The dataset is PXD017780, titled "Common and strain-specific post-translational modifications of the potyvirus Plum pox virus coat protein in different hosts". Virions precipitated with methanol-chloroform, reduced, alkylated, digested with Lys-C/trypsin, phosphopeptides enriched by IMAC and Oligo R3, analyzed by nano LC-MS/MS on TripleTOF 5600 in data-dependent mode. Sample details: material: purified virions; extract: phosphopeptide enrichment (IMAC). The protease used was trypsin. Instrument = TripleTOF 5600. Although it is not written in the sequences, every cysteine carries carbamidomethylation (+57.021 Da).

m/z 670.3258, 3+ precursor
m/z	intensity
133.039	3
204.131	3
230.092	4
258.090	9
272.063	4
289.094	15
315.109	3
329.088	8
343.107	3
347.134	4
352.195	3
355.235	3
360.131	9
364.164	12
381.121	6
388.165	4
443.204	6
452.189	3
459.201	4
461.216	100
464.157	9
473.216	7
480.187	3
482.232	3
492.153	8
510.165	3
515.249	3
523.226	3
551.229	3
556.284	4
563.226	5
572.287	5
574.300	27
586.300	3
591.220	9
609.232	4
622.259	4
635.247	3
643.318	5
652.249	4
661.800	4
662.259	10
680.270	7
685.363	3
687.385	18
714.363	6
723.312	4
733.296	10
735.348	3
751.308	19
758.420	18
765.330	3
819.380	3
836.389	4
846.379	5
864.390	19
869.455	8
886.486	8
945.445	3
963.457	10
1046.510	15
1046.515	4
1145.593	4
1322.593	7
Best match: ECGYVAAIVCQAIIPCGK (0.50); alternatively ECGYVAALVCQAIIPCGK (0.50)
I/L variants: identical fragment masses.
Measured neutral mass: 2007.956 Da
Annotated peaks (first sequence):
204.131  y2
258.090  int. PC
289.094  int. CQ
315.109  int. PCG
329.088  b3-H2O
347.134  y3-NH3
355.235  int. VAAI
360.131  int. CQA
364.164  y3
381.121  int. CGY
388.165  int. VCQ
443.204  y4-H2O
459.201  int. VCQA
461.216  y4
473.216  int. CQAI
480.187  int. CGYV
492.153  b4-H2O
510.165  b4
515.249  y9-NH3++
574.300  y5
591.220  b5-H2O
609.232  b5
662.259  b6-H2O
680.270  b6
687.385  y6
723.312  a7
733.296  b7-H2O
751.308  b7
758.420  y7
846.379  b8-H2O
864.390  b8
869.455  y8-NH3
886.486  y8
945.445  b9-H2O
963.457  b9
1046.510  y9
1322.593  b12